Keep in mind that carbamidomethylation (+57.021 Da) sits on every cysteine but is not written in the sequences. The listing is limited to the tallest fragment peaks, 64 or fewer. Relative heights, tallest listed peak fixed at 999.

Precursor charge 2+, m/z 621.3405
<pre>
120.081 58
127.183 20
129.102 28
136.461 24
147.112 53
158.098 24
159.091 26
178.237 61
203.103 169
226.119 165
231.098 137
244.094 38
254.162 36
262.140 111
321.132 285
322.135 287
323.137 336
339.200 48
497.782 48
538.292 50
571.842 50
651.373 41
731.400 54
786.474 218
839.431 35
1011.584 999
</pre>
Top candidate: TEPQLQALVDK
Reliability: 90%
Not ruled out: none found
Chemical formula: C54H92N14O19; Calculated monoisotopic mass: 1240.6663 Da; Intensity explained: 57%; Bond coverage: 4 of 10; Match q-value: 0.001; Measured neutral mass: 1240.666 Da
Marked peaks: 129.102 -> y1-H2O, 147.112 -> y1, 203.103 -> a2, 226.119 -> internal PQ, 231.098 -> b2, 262.140 -> y2, 497.782 -> y9-NH3 2+, 786.474 -> y7, 1011.584 -> y9

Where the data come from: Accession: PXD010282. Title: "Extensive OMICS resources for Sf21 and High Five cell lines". Organisms in this study: Spodoptera frugiperda and Trichoplusia ni. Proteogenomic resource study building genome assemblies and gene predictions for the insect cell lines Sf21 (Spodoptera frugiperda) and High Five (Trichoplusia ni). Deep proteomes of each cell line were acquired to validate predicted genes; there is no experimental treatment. Sample conditions: strain: High Five; material: cells; extract: tryptic peptides, high pH reversed-phase prefractionated; method: MaxQuant Andromeda peak list, HCD FTMS. Peptides were generated by digestion with trypsin. Fragments with a clear isotope pattern were recalculated as singly charged ions.